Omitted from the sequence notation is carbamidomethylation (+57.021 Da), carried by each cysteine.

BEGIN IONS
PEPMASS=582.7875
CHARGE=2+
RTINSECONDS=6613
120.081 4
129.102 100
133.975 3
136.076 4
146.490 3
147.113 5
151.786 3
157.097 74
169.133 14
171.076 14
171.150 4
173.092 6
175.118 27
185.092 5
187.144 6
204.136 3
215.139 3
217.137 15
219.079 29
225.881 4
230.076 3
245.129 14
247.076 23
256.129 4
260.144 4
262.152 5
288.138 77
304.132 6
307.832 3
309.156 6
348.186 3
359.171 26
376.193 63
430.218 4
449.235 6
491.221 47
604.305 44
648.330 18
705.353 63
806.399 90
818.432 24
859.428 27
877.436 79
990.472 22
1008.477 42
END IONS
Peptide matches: {"[+43.0058]-IMATTIDNSR": "85%", "other": "15%"}
Modifications: carbamylation on the N-terminus | Elemental formula: C46H81N15O18S | Calculated mass: 1163.5605 Da | Share of listed intensity explained: 77% | Backbone bonds with an ion: 9 of 9 | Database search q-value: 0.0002 | Measured neutral mass: 1163.560 Da
Marked peaks: 129.102 (a1+); 157.097 (b1+); 173.092 (int. AT); 175.118 (y1+); 187.144 (int. TI-CO); 215.139 (int. TI); 230.076 (int. DN); 260.144 (a2+); 262.152 (y2+); 288.138 (b2+); 304.132 (int. MAT); 359.171 (b3+); 376.193 (y3+); 430.218 (y8-H2O++); 491.221 (y4+); 604.305 (y5+); 705.353 (y6+); 806.399 (y7+); 859.428 (y8-H2O+); 877.436 (y8+); 1008.477 (y9+)

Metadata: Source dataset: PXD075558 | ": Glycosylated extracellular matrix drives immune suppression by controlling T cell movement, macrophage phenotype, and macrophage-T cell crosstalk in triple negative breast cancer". The sample was taken from Homo sapiens. The digestion used trypsin. Acquisition was done on Q Exactive.